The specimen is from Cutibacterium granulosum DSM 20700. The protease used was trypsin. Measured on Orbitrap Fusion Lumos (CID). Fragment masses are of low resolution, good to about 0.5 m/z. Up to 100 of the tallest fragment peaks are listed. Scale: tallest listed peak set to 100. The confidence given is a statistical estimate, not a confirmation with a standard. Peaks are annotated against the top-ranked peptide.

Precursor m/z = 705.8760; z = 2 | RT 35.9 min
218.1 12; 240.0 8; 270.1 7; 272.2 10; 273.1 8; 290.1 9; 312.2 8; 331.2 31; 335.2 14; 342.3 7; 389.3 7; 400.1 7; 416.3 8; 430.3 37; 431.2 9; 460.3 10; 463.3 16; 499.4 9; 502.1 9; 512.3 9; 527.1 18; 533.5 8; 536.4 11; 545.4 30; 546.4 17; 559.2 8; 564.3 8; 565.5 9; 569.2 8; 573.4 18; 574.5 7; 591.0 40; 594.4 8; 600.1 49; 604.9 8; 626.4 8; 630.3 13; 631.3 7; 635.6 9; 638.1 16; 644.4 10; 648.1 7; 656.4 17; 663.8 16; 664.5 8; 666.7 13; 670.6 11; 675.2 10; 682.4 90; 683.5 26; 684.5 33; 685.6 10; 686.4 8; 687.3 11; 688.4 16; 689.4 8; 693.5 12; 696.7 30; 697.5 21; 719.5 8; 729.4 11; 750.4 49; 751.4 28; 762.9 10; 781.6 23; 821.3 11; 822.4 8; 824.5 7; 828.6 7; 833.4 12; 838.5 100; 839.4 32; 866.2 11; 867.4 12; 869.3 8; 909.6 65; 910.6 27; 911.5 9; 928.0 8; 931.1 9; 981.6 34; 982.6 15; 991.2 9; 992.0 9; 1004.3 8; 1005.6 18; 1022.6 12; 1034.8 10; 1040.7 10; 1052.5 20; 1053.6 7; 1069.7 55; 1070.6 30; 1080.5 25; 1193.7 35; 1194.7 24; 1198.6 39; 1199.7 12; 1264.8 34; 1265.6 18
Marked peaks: 218.1: y2 +AK, 331.2: y3 +L, 430.3: y4 +V, 545.4: y5 +D, 682.4: y6 +H, 781.6: y7 +V, 838.5: y8 +G, 909.6: y9 +A, 1069.7: y10 +C[+57.0215], 1198.6: y11 +E, 600.1: y11++, 656.4: y12++ +L, 342.3: b3 +VLE, 573.4: b5 +C[+57.0215]A, 630.3: b6 +G, 729.4: b7 +V, 981.6: b9 +HD, 1080.5: b10 +V, 1193.7: b11 +L, 1264.8: b12 +A, 664.5: y6-H2O, 1052.5: y10-NH3 or a10, 431.2: y4 13C, 574.5: b5 13C, 683.5: y6 13C, 839.4: y8 13C, 910.6: y9 13C, 982.6: b9 13C, 1070.6: y10 13C, 1194.7: b11 13C, 1199.7: y11 13C, 1265.6: b12 13C
Match: VLEC[+57.0215]AGVHDVLAK, 99%
Modified residues: carbamidomethylation on C4
Theoretical neutral mass: 1409.7337 Da
Error: +2.7 ppm
Cleavages seen: 12 of 12
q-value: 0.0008
Species: Cutibacterium granulosum